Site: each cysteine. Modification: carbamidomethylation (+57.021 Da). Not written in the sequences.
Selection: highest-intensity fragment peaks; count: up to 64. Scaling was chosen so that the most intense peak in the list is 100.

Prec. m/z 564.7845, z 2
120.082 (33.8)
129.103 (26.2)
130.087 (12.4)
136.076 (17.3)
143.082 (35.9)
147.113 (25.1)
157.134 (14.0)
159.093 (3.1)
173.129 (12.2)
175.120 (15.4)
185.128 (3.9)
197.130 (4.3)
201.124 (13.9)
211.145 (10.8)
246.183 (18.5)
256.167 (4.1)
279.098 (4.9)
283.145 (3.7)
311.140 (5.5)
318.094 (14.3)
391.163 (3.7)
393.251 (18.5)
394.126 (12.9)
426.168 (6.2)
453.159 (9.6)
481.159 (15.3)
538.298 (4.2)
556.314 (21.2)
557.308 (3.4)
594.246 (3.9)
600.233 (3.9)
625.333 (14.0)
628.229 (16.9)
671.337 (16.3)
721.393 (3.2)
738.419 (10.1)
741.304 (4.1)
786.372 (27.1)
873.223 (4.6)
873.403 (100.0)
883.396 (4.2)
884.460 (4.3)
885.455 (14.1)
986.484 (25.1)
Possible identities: {"AALSDDYFVK": "secure, 99%"}
Modifications: none | Mass error: +4.0 ppm
Interpreted peaks:
ion	m/z
y1	147.113
y2	246.183
y3	393.251
y4	556.314
y5	671.337
y6	786.372
y7	873.403
y8	986.484
b2	143.082
b3	256.167
b8	883.396
y1-H2O	129.103
y1-NH3	130.087
int AL-CO	157.134
int LS-CO	173.129
int AL	185.128
int LS	201.124
int DY	279.098
int YF-CO	283.145
int YF	311.140
int SDD	318.094
int DDY	394.126
int DYF	426.168
int SDDY	481.159
F immonium	120.082
Y immonium	136.076

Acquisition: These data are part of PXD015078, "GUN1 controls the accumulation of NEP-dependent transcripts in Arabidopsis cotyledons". The sample originates from Arabidopsis thaliana. Experimental condition: strain: Col-0; genotype: wild type; material: seedlings (cotyledons); treatment: none (no lincomycin); time: 6 days after sowing; extract: soluble protein fraction. The sample was digested using trypsin. Spectra from Q Exactive.